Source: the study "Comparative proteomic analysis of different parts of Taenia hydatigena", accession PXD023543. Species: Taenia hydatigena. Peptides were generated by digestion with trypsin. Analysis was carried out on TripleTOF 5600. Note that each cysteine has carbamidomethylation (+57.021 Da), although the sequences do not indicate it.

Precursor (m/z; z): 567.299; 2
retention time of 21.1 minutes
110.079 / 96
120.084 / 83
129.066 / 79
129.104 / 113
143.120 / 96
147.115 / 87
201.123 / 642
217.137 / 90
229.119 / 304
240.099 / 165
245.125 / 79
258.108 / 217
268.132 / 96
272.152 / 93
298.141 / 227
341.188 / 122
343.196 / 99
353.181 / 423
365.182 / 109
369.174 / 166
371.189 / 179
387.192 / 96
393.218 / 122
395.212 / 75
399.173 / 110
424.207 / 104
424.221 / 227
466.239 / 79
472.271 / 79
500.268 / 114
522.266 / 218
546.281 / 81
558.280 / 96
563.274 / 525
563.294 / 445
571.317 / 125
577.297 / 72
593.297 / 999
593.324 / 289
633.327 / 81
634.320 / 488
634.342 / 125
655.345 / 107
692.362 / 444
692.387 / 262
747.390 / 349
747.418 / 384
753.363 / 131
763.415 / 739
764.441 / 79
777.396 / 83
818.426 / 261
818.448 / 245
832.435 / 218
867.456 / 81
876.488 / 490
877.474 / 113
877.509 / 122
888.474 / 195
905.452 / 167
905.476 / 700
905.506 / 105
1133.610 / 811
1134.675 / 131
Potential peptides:
1. EQLAVAEFAR - secure, 99%
Modifications: none; Calculated mass: 1132.5877 Da; Cleavages seen: 6 of 9; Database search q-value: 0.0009
Fragment matches:
- y5, 593.297
- y7, 763.415
- y8, 876.488
- y6, 692.362
- b3-H2O, 353.181
- b4-H2O, 424.221
- y4, 522.266
- b2, 258.108
- b3, 371.189
- b2-H2O, 240.099
- y3, 393.218
- a3, 343.196
- parent-H2O^2, 558.280